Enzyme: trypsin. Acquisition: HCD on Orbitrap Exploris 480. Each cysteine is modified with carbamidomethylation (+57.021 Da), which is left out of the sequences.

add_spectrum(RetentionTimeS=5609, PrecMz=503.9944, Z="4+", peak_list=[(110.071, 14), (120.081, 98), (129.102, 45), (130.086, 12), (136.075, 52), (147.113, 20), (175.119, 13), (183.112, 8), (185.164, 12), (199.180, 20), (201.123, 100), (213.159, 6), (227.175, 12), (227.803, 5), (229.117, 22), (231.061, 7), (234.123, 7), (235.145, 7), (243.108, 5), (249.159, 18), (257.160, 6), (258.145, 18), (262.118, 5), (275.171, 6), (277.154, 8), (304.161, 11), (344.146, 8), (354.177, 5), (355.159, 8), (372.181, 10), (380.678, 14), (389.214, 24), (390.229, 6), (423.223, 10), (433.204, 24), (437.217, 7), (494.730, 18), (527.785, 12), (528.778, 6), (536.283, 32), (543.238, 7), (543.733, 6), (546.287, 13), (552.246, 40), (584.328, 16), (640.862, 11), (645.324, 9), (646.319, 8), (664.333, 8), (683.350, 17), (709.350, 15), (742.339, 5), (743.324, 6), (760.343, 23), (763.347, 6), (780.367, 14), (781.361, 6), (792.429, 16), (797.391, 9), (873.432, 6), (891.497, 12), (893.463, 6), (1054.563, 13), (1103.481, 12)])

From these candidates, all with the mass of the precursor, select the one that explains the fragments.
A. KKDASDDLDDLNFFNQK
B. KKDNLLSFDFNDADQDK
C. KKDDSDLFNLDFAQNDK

A, KKDASDDLDDLNFFNQK. Matched b and y ion counts: 16 for A, 2 for B and 3 for C.

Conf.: 99%
Matched peaks: immonium F 120.081 | b2^2+ 129.102 | y1-NH3 130.086 | y1 147.113 | DD internal 231.061 | NF-CO internal 234.123 | NQ internal 243.108 | y2-H2O 257.160 | y2-NH3 258.145 | NF internal 262.118 | y2 275.171 | DDL internal 344.146 | b7^2+ 380.678 | y3 389.214 | b8^2+ 437.217 | b9^2+ 494.730 | y4 536.283 | b10-H2O^2+ 543.238 | b10-NH3^2+ 543.733 | b10^2+ 552.246 | b6 645.324 | y5 683.350 | y12^2+ 742.339 | b7-NH3 743.324 | b7 760.343 | y6-NH3 780.367 | y6 797.391 | b8 873.432 | b10 1103.481
Probably co-isolated: DIILYVKEEMKK (3+), giving b2 229.117 | y5 664.333 | y6 792.429 | y7 891.497 | y8 1054.563